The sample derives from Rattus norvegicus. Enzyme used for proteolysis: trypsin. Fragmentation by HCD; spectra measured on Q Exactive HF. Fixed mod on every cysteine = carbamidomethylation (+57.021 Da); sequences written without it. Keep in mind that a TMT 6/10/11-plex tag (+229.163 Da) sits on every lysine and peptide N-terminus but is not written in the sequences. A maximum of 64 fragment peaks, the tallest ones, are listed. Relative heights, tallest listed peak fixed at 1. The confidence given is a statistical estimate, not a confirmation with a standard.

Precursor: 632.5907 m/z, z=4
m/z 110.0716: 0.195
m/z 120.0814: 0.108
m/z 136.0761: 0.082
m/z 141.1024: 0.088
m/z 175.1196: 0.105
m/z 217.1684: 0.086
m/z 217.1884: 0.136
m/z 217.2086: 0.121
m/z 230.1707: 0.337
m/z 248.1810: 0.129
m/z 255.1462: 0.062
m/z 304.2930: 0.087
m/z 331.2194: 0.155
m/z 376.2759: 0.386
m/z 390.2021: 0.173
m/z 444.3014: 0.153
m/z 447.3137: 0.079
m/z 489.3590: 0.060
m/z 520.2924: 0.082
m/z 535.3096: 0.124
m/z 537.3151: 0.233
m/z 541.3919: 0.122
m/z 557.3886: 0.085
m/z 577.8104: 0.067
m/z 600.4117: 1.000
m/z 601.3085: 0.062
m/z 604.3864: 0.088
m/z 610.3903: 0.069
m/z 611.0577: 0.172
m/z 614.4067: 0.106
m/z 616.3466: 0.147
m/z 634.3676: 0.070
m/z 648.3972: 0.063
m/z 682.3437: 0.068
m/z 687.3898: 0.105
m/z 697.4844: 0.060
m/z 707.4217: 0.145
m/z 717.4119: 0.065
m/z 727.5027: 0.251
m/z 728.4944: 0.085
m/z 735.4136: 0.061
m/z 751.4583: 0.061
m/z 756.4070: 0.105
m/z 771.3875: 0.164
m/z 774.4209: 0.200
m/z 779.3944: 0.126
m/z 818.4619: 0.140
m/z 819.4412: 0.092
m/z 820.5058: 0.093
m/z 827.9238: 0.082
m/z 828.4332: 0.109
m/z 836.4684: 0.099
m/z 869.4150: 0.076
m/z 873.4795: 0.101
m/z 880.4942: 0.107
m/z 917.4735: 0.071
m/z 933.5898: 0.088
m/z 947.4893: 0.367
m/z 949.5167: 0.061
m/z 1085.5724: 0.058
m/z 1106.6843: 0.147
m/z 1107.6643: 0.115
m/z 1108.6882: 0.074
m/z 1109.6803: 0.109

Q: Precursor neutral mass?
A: 2526.334 Da [(m/z − 1.00728) × 4].

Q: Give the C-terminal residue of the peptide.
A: Lysine, written K.

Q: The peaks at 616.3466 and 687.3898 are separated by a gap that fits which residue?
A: The two peaks differ by 71.0432; this matches alanine (A), residue mass 71.0371.

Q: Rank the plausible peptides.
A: ELGSASVISWNHHEFEVK
Certainty: 99%

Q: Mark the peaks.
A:
- y1, 376.2759
- y3, 604.3864
- y4, 751.4583
- y5, 880.4942
- y7^2, 577.8104
- y10^2, 771.3875
- y11^2, 827.9238
- b4, 616.3466
- b5, 687.3898
- b6, 774.4209
- b7, 873.4795
- y14-H2O^2, 947.4893
- b6-H2O, 756.4070
- a1, 331.2194
- a2, 444.3014
- imm. H, 110.0716
- imm. F, 120.0814
- whole tag, 230.1707